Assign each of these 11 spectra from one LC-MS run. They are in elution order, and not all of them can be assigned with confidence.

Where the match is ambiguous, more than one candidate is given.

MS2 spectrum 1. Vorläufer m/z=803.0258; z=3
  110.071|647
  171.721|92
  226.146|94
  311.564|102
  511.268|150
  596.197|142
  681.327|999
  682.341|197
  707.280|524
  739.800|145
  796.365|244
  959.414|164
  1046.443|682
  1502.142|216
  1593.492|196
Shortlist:
- RPGAEPGNEGSTAHSYN[Deamidated]QYSQR	possible, 55%
Assignments: y_5 = 681.327, y_6 = 796.365, y_7 = 959.414, y_8 = 1046.443, b_5 = 511.268, imm(H) = 110.071

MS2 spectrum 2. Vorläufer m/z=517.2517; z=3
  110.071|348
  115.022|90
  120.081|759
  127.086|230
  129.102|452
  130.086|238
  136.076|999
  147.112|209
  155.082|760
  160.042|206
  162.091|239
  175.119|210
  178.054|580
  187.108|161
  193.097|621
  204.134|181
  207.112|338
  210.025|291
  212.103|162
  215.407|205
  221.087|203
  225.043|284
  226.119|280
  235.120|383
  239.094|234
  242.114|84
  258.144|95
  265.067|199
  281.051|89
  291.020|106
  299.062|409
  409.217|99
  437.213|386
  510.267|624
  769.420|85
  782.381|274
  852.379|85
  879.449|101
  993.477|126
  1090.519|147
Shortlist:
- FSPGAPGGPGSQPHQ[Deamidated]K	probable, 85%
Assignments: y_1 = 147.112, y_3^2 = 207.112, y_4 = 510.267, y_7 = 782.381, y_8 = 879.449, y_10 = 993.477, y_11 = 1090.519, y_1-H2O = 129.102, y_1-NH3 = 130.086, y_2-H2O = 258.144, int. PGG = 212.103, int. PGA = 226.119, int. SPG = 242.114, int. PGAPGG = 437.213, imm(H) = 110.071, imm(F) = 120.081

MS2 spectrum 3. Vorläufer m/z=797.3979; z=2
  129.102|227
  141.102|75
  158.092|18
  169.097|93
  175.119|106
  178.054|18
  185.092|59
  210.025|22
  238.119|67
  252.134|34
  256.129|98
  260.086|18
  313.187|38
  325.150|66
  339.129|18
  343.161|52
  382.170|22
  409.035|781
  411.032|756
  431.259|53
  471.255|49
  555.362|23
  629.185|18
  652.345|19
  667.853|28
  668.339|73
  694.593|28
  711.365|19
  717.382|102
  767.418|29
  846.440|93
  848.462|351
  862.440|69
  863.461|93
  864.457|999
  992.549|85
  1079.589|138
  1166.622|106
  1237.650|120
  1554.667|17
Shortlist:
- GDSPASSKP[Oxidation]VSINYR	possible, 60%
Assignments: y_1 = 175.119, y_5 = 652.345, y_7 = 864.457, y_8 = 992.549, y_9 = 1079.589, y_10 = 1166.622, y_11 = 1237.650, y_12^2 = 667.853, y_13^2 = 711.365, b_3 = 260.086, y_1-NH3 = 158.092, y_7-H2O = 846.440, b_4-H2O = 339.129, int. SPA-H2O = 238.119, int. SPA = 256.129, int. SPAS = 343.161, int. PASSK = 471.255

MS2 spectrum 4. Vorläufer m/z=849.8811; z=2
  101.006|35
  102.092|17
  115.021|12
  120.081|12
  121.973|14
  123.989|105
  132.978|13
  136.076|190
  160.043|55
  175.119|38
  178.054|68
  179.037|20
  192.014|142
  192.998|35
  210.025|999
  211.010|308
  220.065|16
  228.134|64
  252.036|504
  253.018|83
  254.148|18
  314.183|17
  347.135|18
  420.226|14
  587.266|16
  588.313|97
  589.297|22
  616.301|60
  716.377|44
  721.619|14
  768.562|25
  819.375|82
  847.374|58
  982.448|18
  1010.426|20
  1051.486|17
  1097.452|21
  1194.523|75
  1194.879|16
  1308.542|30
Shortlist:
- GGLYGGPS[+27.9949]YCGAPTSQR	unlikely, 35%
Assignments: y_1 = 175.119, y_5 = 588.313, y_7 = 716.377, y_8 = 819.375, y_9 = 982.448, y_10 = 1097.452, y_11 = 1194.523, y_13 = 1308.542, b_3 = 228.134, imm(Y) = 136.076

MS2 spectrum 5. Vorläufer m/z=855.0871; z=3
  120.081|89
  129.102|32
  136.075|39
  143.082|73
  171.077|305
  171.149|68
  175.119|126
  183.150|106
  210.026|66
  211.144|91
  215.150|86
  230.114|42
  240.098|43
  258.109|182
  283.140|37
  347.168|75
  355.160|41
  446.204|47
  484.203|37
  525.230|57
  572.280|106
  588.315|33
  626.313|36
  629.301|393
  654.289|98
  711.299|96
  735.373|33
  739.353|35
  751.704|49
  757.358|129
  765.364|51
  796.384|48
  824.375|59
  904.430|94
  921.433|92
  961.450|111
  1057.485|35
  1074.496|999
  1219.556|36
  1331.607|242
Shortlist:
- VVP[Oxidation]LP[Oxidation]GPP[Oxidation]GAEGLP[Oxidation]GSP[Oxidation]GFQGPQGDR	unlikely, 20%
- VVPLP[Oxidation]GP[Oxidation]P[Oxidation]GAEGLP[Oxidation]GSP[Oxidation]GFQGPQGDR	unlikely, 20%
Assignments under the best match: y_1 = 175.119, y_3 = 347.168, y_5 = 572.280, y_6 = 629.301, y_7 = 757.358, y_8 = 904.430, y_9 = 961.450, y_10 = 1074.496, y_13 = 1331.607, y_7-H2O = 739.353, a_2 = 171.149, int. P[Oxidation]G-CO = 143.082, int. P[Oxidation]G = 171.077, int. GAE-H2O = 240.098, int. GAE = 258.109, int. QGP = 283.140, int. P[Oxidation]GFQ = 446.204, int. PP[Oxidation]GAEG = 525.230, imm(F) = 120.081

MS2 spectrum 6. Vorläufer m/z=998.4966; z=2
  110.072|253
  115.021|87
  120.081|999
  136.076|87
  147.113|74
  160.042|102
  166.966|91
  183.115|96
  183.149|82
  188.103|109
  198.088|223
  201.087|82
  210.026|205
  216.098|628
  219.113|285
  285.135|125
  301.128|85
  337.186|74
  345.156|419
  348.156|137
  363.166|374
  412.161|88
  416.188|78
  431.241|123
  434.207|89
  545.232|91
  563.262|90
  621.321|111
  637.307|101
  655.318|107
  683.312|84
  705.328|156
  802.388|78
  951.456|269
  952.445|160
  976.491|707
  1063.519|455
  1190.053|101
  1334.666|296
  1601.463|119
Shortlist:
- NTFAEVTGLSPGVT[Formyl]YHFK	unlikely, 35%
Assignments: y_1 = 147.113, y_3 = 431.241, y_8 = 976.491, y_9 = 1063.519, y_12 = 1334.666, b_2 = 216.098, b_3 = 363.166, b_4 = 434.207, y_5-H2O = 705.328, b_2-H2O = 198.088, b_3-H2O = 345.156, b_4-H2O = 416.188, b_5-H2O = 545.232, a_2 = 188.103, int. AE = 201.087, int. FA = 219.113, int. HF = 285.135, int. YH = 301.128, int. FAE = 348.156, int. PGVT[Formyl]YH = 683.312, imm(H) = 110.072, imm(F) = 120.081, imm(Y) = 136.076

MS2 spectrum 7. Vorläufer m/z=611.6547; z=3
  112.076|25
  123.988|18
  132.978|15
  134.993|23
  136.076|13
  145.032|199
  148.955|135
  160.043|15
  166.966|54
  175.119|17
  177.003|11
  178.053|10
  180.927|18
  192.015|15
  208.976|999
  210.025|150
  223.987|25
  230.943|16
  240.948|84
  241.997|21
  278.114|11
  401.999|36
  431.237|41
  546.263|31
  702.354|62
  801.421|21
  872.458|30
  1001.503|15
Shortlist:
- GATYNIIVEAVK[Formyl]DQQR	possible, 40%
Assignments: y_1 = 175.119, y_3 = 431.237, y_4 = 546.263, y_5 = 702.354, y_6 = 801.421, y_7 = 872.458, y_8 = 1001.503, imm(Y) = 136.076

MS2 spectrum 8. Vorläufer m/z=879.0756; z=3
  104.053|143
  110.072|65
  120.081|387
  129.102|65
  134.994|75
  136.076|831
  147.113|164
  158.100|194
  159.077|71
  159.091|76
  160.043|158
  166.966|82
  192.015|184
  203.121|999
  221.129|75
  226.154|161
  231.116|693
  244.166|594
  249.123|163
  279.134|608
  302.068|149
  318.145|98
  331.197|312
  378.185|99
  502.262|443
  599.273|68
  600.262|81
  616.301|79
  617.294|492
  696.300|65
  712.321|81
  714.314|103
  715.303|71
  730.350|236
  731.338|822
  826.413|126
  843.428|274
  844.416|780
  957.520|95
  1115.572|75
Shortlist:
- MVFTSSADGGSYICTGTLLNN[+0.9840]GNSPK	likely, 80%
Assignments: y_1 = 147.113, y_2 = 244.166, y_3 = 331.197, y_5 = 502.262, y_6 = 617.294, y_7 = 731.338, y_8 = 844.416, y_11 = 1115.572, b_2 = 231.116, b_3 = 378.185, y_1-H2O = 129.102, y_2-H2O = 226.154, y_6-H2O = 599.273, y_6-NH3 = 600.262, y_8-H2O = 826.413, a_2 = 203.121, int. SA = 159.077, int. FT-CO = 221.129, int. FT = 249.123, imm(M) = 104.053, imm(F) = 120.081, imm(Y) = 136.076

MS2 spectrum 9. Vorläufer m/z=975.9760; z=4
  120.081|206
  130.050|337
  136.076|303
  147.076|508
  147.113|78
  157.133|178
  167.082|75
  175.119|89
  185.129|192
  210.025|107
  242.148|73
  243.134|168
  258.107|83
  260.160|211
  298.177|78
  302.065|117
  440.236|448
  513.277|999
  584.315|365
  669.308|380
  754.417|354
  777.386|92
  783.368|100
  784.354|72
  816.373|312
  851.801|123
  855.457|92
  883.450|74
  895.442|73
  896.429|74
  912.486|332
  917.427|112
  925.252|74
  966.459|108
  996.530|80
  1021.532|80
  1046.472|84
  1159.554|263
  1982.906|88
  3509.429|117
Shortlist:
- ALLEMQQTKMVLETFGGDGHARGDSVSQGTGLAPGSPR picked at isotope +2	unlikely, 15%
- ALLEMQ[Deamidated]QTKMVLETFGGDGHARGDSVSQGTGLAPGSPR picked at isotope +1	unlikely, 15%
- ALLEMQQ[Deamidated]TKMVLETFGGDGHARGDSVSQGTGLAPGSPR picked at isotope +1	unlikely, 15%
- ALLEMQQTKMVLETFGGDGHARGDSVSQ[Deamidated]GTGLAPGSPR picked at isotope +1	unlikely, 10%
Assignments under the best match: y_1 = 175.119, y_5 = 513.277, y_6 = 584.315, y_8 = 754.417, y_9 = 855.457, y_10 = 912.486, b_2 = 185.129, a_2 = 157.133, int. GLA = 242.148, imm(F) = 120.081

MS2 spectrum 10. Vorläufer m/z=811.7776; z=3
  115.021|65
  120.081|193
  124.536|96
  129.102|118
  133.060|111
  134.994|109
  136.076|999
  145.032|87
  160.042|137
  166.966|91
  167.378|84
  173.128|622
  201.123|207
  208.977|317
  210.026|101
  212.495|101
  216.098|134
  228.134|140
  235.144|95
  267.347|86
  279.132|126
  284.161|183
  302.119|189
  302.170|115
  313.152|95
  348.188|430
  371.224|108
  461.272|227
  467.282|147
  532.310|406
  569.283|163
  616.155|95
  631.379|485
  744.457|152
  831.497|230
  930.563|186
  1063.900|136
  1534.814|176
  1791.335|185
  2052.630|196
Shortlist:
- SITLTNLNPGTEYVVSIVALNSK	probable, 90%
Assignments: y_3 = 348.188, y_4 = 461.272, y_5 = 532.310, y_6 = 631.379, y_7 = 744.457, y_8 = 831.497, y_9 = 930.563, b_2 = 201.123, b_3 = 302.170, y_1-H2O = 129.102, b_3-H2O = 284.161, a_2 = 173.128, int. TN = 216.098, int. NL = 228.134, imm(Y) = 136.076

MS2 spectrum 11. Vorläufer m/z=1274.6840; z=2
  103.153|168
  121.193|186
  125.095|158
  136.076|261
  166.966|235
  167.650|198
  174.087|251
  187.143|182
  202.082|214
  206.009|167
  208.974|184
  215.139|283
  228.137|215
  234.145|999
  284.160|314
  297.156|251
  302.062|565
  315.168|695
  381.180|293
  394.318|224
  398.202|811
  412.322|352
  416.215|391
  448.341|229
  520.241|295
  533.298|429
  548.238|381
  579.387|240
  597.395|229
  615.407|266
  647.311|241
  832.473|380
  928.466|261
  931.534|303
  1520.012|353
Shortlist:
- NSITLTNLNPGTEYVVSIVALN[Deamidated]SK	probable, 90%
Assignments: y_2 = 234.145, y_5 = 533.298, y_8 = 832.473, y_9 = 931.534, b_2 = 202.082, b_3 = 315.168, b_4 = 416.215, b_3-H2O = 297.156, b_4-H2O = 398.202, a_2 = 174.087, int. IT-CO = 187.143, int. IT = 215.139, int. PGTEY = 548.238, imm(Y) = 136.076

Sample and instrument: Enzyme: trypsin. Analysis was carried out on Q Exactive HF.